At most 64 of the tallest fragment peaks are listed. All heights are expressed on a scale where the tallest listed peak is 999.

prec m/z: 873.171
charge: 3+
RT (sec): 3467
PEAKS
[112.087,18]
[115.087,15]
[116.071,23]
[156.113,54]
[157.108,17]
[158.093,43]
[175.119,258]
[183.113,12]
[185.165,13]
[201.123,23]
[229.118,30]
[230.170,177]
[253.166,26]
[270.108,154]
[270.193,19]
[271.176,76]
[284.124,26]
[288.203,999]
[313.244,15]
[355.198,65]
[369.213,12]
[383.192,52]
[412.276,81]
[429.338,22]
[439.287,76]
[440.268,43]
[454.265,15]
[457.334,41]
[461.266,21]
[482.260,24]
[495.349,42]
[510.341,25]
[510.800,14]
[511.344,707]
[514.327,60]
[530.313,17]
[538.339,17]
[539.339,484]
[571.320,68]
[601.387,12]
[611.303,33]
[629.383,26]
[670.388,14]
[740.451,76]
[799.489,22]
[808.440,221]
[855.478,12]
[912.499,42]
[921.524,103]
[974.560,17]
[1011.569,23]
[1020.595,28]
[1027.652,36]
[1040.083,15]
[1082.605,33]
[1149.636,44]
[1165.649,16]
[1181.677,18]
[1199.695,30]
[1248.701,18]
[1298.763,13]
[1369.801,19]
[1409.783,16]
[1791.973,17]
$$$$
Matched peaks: 175.119 (y1 +R); 288.203 (y2 +I); 571.320 (y5 +PAD); 670.388 (y6 +V); 1027.652 (y7 +K[+229.1629]); 514.327 (y7++); 1199.695 (y9 +GD); 1298.763 (y10 +V); 1369.801 (y11 +A); 1040.083 (y18++); 440.268 (b2 +[+229.1629]-D[-18.0106]I); 539.339 (b3 +V); 808.440 (b6 +PGD); 921.524 (b7 +I); 1020.595 (b8 +V); 1149.636 (b9 +E); 1248.701 (b10 +V); 974.560 (b15++); 1165.649 (b19++); 157.108 (y1-H2O); 158.093 (y1-NH3); 270.193 (y2-H2O); 271.176 (y2-NH3); 1181.677 (y9-H2O); 412.276 (a2); 511.344 (a3); 201.123 (internal DI-CO); 229.118 (internal DI); 270.108 (internal PGD); 284.124 (internal PAD); 383.192 (internal PGDI); 429.338 (internal K[+229.1629]V-CO); 457.334 (internal K[+229.1629]V); 482.260 (internal PGDIV); 530.313 (internal GDK[+229.1629]); 611.303 (internal PGDIVE); 629.383 (internal VGDK[+229.1629]); 112.087 (Imm-R-NH3); 230.170 (whole tag)
Shortlist:
1. [+229.1629]-D[-18.0106]IVPGDIVEVAVGDK[+229.1629]VPADIR (0.45)
2. [+229.1629]-D[-18.0106]IVPGDIVEVAVGDK[+229.1629]VPADLR (0.45)
The sequence fits with Ile and with Leu.
Observed mass: 2616.491 Da

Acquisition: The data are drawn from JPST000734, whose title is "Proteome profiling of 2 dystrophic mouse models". The material is from Mus musculus. Conditions of this sample: strain: C57BL/6 background; material: tibialis anterior muscle; health: mixed: healthy and Duchenne muscular dystrophy models; time: 80 weeks of age; multiplexed genotypes: wild type, mdx, mdx52 (3 mice each); fraction: IEF fraction 29. The digest was prepared with trypsin. Acquired on Q Exactive with HCD.